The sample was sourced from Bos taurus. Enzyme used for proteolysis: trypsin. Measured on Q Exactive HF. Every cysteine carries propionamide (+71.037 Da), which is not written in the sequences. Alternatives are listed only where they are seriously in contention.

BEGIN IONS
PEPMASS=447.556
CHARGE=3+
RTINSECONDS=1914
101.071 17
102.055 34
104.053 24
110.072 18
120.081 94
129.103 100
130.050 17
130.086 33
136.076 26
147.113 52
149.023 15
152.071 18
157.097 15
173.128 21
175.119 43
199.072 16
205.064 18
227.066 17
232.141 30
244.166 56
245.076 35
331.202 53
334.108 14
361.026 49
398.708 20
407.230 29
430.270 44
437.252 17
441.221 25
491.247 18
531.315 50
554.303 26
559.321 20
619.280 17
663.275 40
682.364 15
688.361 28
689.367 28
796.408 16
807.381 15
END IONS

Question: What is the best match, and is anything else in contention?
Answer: KSTGCDFTVSPK
Match confidence: secure

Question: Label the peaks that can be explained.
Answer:
147.113  y1 +K
244.166  y2 +P
331.202  y3 +S
430.270  y4 +V
531.315  y5 +T
663.275  b6
129.103  y1-H2O
130.086  y1-NH3
157.097  y3-H2O++
120.081  immonium F

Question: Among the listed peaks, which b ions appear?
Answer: b6.

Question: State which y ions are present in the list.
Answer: y1, y2, y3, y4 and y5.

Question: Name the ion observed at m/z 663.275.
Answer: The annotation at m/z 663.275 is b6, which stands for the first 6 residues (KSTGCD), charge 1+.